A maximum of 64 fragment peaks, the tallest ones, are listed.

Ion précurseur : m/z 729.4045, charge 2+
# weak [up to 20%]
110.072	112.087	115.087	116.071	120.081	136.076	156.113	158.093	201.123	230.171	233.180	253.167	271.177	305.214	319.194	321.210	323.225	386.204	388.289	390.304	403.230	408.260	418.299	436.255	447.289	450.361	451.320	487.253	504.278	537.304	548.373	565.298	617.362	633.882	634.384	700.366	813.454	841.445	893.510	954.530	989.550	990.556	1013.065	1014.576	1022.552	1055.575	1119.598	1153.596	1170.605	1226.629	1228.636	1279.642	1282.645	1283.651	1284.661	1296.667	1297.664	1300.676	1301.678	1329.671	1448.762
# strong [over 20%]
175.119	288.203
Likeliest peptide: [TMTpro]-MEYILTDIR - confident, 99%
PTMs: a TMTpro tag on the N-terminus; Elemental formula: C59[13C]7H109N13[15N]2O19S; Theoretical neutral mass: 1456.7920 Da; Precursor error: +1.6 ppm; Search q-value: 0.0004; Protein: Gamma-tubulin complex component 3 (TUBGCP3, Q96CW5); Protein positions: 673-681; Protein's organism: Homo sapiens; Precursor neutral mass: 1456.794 Da; Residues whose order the peaks leave open: Y3-I4
Peak assignments:
288.20  y(2)
175.12  y(1)
841.45  b(4)
1170.61  b(7)
565.30  b(2)
271.18  y(2)-NH3
436.26  b(1)
893.51  y(7)
305.21  tag ion
954.53  b(5)
158.09  y(1)-NH3
1022.55  y(8)
408.26  a(1)
700.37  a(3)
112.09  imm(R-NH3)
537.30  a(2)
136.08  imm(Y)
813.45  a(4)
617.36  y(5)
403.23  y(3)
487.25  y(4)-NH3
1055.58  b(6)
386.20  y(3)-NH3
504.28  y(4)

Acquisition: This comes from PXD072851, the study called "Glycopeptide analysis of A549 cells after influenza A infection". The sample: organism: Homo sapiens; influenza A virus; strain: A549; material: cells; fraction: F13. Enzyme used for proteolysis: trypsin. Tandem mass spectra were obtained by HCD.